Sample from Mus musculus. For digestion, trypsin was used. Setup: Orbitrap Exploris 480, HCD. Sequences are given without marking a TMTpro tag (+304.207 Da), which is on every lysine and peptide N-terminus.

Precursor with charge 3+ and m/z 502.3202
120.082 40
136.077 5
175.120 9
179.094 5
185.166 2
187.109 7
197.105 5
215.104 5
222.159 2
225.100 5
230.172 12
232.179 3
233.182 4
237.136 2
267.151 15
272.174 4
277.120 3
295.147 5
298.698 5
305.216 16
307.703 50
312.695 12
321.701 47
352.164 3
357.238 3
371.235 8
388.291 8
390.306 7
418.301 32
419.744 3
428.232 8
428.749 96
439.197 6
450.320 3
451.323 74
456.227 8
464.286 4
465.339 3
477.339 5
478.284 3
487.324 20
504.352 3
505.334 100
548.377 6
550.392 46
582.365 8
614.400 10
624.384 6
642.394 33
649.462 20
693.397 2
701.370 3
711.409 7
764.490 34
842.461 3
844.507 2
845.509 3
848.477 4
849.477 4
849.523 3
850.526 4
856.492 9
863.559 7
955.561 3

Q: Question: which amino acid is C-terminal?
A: Lysine (K).

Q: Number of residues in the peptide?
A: Its length is 8 residues.

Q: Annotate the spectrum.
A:
187.109	int(VD-CO)
197.105	int(SH-CO)
215.104	int(VD)
225.100	int(SH)
237.136	int(HV)
305.216	intact tag
312.695	b3-H2O++
321.701	b3++
352.164	int(HVD)
371.235	b4++
390.306	a1+
418.301	b1+
419.744	b5-H2O++
428.749	b5++
439.197	int(SHVD)
451.323	y1+
477.339	a2+
478.284	b6++
487.324	b2-H2O+
505.334	b2+
550.392	y2+
614.400	a3+
624.384	b3-H2O+
642.394	b3+
649.462	y3+
764.490	y4+
856.492	b5+
863.559	y5+
955.561	b6+

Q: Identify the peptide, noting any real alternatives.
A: LSHVDVVK
Reliability: near certain

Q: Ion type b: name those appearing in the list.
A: b1, b2, b3, b4, b5 and b6.

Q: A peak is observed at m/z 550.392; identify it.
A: m/z 550.392 is labelled y2+, which refers to the last 2 residues (VK), charge 1+.

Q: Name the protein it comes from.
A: Sorting nexin-25 (Snx25, Q3ZT31), residues 50 to 57.

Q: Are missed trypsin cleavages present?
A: No.